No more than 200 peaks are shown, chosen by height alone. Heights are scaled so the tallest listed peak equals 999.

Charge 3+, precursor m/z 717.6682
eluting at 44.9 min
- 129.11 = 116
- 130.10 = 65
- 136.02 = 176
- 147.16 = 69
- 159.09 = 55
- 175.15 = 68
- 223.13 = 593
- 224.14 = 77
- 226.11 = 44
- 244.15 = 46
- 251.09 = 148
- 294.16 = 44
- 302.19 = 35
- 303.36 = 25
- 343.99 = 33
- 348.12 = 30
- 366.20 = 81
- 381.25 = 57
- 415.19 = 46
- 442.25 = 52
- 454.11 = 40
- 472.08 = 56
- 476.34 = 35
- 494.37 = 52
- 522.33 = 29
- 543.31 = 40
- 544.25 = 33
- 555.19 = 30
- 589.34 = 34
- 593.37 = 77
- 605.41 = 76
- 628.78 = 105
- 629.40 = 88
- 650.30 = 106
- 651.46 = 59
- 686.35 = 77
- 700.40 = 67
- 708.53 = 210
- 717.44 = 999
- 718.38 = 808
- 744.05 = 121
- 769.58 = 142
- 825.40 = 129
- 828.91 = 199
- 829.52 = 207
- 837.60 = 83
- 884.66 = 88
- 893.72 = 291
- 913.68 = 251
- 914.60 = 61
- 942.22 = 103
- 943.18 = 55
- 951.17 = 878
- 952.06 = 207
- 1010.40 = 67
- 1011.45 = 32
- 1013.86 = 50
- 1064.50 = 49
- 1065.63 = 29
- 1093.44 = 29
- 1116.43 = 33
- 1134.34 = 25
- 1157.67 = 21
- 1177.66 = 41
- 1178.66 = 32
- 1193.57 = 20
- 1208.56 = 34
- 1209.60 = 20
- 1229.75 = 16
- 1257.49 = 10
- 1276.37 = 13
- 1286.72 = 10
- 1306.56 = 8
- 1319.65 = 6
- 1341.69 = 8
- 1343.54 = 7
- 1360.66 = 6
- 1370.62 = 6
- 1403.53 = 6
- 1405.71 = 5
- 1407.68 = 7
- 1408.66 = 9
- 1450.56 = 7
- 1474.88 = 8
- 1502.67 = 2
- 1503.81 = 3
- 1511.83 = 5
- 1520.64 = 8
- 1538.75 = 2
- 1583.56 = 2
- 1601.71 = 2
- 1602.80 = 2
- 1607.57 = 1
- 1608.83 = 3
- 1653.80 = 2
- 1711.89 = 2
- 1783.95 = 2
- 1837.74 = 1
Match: SYDEGLDDYREDAKLSFK
How sure: almost certain, 99%
Mods: none
Precursor mass error: +1.1 ppm
Explained intensity: 43%
Protein match: Rho GTPase-activating protein 21 (Arhgap21, Q6DFV3)
Residues: 875-892
Measured neutral mass: 2149.983 Da
Order not fixed by the main ion series: S1-Y2, G5-L6, R10-E11, D12-K14
Assignments: 951.17 -> y16²⁺ | 223.13 -> a2 | 893.72 -> y15²⁺ | 829.52 -> b14²⁺ | 828.91 -> y14²⁺ | 136.02 -> immonium Y | 251.09 -> b2 | 744.05 -> y12²⁺ | 129.11 -> y1-H2O | 628.78 -> y10²⁺ | 942.22 -> y16-H2O²⁺ | 884.66 -> y15-H2O²⁺ | 366.20 -> b3 | 686.35 -> y11²⁺ | 605.41 -> y5-NH3 | 147.16 -> y1 | 381.25 -> y3 | 494.37 -> y4 | 294.16 -> y2 | 476.34 -> y4-H2O | 348.12 -> b3-H2O | 1093.44 -> y9 | 1343.54 -> b11

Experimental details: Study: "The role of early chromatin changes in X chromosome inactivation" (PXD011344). This one is from Mus musculus. Experimental condition: strain: TX1072 female embryonic stem cell line or derived clone; material: embryonic stem cell nuclear extract; extract: anti-FLAG immunoprecipitation, on-bead digest. Peptides were produced with trypsin as the protease. How were the spectra acquired? On Orbitrap Fusion, using HCD. Fragments were measured at unit resolution, so match them within 0.5 m/z.